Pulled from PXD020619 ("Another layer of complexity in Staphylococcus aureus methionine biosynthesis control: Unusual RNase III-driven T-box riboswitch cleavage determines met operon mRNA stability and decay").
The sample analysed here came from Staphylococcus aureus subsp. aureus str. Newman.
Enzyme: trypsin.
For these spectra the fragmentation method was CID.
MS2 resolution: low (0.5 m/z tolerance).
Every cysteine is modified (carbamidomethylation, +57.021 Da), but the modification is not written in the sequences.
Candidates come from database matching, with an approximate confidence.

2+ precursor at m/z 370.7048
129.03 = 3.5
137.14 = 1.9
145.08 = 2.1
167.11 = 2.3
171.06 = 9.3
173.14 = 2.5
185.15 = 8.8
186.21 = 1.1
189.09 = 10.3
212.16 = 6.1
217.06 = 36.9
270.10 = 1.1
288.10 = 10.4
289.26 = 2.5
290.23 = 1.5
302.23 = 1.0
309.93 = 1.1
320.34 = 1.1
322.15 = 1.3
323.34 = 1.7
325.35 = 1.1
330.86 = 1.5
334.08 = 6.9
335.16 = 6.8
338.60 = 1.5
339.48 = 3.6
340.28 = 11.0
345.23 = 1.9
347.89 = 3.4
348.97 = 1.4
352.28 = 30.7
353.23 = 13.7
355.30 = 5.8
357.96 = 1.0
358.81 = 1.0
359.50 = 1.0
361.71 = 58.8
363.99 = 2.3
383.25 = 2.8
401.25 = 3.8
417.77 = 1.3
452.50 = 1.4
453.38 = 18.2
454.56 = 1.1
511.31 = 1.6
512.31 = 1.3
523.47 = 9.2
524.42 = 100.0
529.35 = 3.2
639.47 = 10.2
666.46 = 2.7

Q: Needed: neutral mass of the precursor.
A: 739.395 Da = 2 × (m/z − 1.00728).

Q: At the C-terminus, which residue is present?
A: Residue: lysine (K).

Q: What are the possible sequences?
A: TDALQGK[Label:13C(6)15N(2)], confident, 99%

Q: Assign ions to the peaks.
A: 189.09 (a2), 212.16 (y2), 217.06 (b2), 288.10 (b3), 340.28 (y3), 361.71 (p-H2O 2+), 383.25 (b4-H2O), 401.25 (b4), 453.38 (y4), 454.56 (y4 13C), 524.42 (y5), 529.35 (b5), 639.47 (y6)

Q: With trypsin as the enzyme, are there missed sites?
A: No.